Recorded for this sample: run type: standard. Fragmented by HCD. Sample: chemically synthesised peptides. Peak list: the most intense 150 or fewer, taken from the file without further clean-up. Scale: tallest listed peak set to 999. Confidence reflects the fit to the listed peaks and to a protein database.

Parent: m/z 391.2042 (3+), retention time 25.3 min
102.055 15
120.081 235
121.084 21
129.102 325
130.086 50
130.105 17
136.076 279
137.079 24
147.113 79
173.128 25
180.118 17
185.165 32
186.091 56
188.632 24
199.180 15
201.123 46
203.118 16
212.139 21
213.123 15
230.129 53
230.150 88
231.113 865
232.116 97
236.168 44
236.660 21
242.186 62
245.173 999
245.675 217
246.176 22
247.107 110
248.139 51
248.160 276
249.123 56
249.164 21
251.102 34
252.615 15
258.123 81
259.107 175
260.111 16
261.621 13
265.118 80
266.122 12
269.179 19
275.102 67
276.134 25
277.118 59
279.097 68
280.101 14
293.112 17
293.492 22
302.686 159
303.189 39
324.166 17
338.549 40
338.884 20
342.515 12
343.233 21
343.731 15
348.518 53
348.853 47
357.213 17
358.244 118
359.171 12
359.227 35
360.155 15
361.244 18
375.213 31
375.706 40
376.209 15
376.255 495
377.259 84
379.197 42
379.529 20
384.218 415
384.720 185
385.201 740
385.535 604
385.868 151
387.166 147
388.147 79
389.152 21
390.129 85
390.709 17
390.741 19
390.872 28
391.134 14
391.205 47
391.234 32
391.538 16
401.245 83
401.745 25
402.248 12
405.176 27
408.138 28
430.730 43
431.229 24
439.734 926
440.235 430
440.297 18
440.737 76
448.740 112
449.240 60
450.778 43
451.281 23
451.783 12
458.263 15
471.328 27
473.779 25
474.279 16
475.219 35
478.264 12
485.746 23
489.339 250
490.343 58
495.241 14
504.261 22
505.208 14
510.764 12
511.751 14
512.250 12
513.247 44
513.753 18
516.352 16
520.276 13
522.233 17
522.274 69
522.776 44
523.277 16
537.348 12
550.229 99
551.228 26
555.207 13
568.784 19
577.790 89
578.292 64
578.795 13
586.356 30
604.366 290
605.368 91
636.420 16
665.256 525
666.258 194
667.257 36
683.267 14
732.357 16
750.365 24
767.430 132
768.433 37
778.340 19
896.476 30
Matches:
1) QFEYDIKTK: confident, 99%
Molecular formula: C54H82N12O17
Monoisotopic mass: 1170.5921 Da
Precursor mass error: -1.1 ppm
Intensity explained: 81%
Cleavages seen: 8 of 8
Ions assigned: imm E at 102.055, imm F at 120.081, imm F isotope at 121.084, y_1-H2O at 129.102, y_1-NH3 at 130.086, y_1-H2O isotope at 130.105, imm Y at 136.076, imm Y isotope at 137.079, y_1 at 147.113, y_3-NH3 2+ at 180.118, y_3 2+ at 188.632, y_2-H2O at 230.150, y_4-H2O 2+ at 236.168, y_4-NH3 2+ at 236.660, int. IK at 242.186, y_4 2+ at 245.173, y_4 2+ isotope at 245.675, y_4 2+ 2nd isotope at 246.176, a_2 at 248.139, y_2 at 248.160, int. FE-CO at 249.123, y_2 isotope at 249.164, int. YD-CO at 251.102, b_2-H2O at 258.123, b_2-NH3 at 259.107, b_2-NH3 isotope at 260.111, int. EY-CO at 265.118, int. EY-CO isotope at 266.122, int. EY-H2O at 275.102, b_2 at 276.134, int. FE at 277.118, int. YD at 279.097, int. YD isotope at 280.101, int. EY at 293.112, y_5 2+ at 302.686, y_5 2+ isotope at 303.189, int. IKT at 343.233, y_8 3+ at 348.518, y_8 3+ isotope at 348.853, int. DIK at 357.213, y_3-H2O at 358.244, y_3-NH3 at 359.227, y_6-H2O 2+ at 375.213, y_6-NH3 2+ at 375.706, y_6-NH3 2+ isotope at 376.209, y_3 at 376.255, y_3 isotope at 377.259, y_6 2+ at 384.218, y_6 2+ isotope at 384.720, precursor-H2O 3+ at 385.201, precursor-H2O 3+ isotope at 385.535, precursor-H2O 3+ 2nd isotope at 385.868, b_3-H2O at 387.166, b_3-NH3 at 388.147, b_3-NH3 isotope at 389.152, int. EYD-H2O at 390.129, precursor 3+ at 391.205, precursor 3+ isotope at 391.538, b_3 at 405.176, int. EYD at 408.138, y_7-H2O 2+ at 439.734, y_7-H2O 2+ isotope at 440.235, y_7-H2O 2+ 2nd isotope at 440.737, y_7 2+ at 448.740, y_7 2+ isotope at 449.240, int. DIKT at 458.263, y_4-H2O at 471.328, y_4 at 489.339, y_4 isotope at 490.343, b_8 2+ at 513.247, b_8 2+ isotope at 513.753, int. YDIK at 520.276, y_8 2+ at 522.274, y_8 2+ isotope at 522.776, y_8 2+ 2nd isotope at 523.277, b_4-H2O at 550.229, b_4-H2O isotope at 551.228, int. FEYD at 555.207, y_5-H2O at 586.356, y_5 at 604.366, y_5 isotope at 605.368, b_5-H2O at 665.256, b_5-H2O isotope at 666.258, b_5-H2O 2nd isotope at 667.257, b_5 at 683.267, y_6 at 767.430, y_6 isotope at 768.433, b_6-H2O at 778.340, y_7 at 896.476